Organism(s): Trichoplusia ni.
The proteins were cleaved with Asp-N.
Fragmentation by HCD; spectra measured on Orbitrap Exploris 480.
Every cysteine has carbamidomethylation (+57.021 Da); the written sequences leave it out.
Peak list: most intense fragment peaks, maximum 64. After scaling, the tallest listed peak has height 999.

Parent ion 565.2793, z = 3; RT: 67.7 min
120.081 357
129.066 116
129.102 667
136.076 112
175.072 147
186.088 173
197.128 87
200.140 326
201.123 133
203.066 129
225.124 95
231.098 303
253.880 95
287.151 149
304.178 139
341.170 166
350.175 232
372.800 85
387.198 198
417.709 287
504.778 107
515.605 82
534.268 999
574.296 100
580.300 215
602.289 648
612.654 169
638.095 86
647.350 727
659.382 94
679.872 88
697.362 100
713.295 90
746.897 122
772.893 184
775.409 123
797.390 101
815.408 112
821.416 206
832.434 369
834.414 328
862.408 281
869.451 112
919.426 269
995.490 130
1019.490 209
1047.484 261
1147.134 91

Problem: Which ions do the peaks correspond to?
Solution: y2 +PD = 231.098; y3 +R = 387.198; y4 +F = 534.268; y5 +L = 647.350; y6 +Q = 775.409; y7 +G = 832.434; y8 +Y = 995.490; b2 +DS = 203.066; b6 = 602.289; b7++ +P = 350.175; b8 +Y = 862.408; b9 +G = 919.426; b10 +Q = 1047.484; y7-NH3 = 815.408; b7-H2O++ = 341.170; a2 = 175.072; a6 = 574.296; a8 = 834.414; a10 = 1019.490; internal GQ = 186.088; internal FR = 304.178; Imm-F = 120.081; Imm-Y = 136.076

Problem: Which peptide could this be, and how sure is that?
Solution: {"DSVRSGPYGQLFRPD": "confident"}

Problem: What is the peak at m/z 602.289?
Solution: At m/z 602.289: b6, corresponding to the first 6 residues (DSVRSG), charge 1+.

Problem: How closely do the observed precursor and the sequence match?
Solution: We calculate m/z 565.2813, so the error is -3.5 ppm.

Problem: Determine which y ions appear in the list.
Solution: y2, y3, y4, y5, y6, y7 and y8.

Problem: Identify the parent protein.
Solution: Tubulin beta chain (LOC113508948, A0A7E5X5Y1), residues 74 to 88.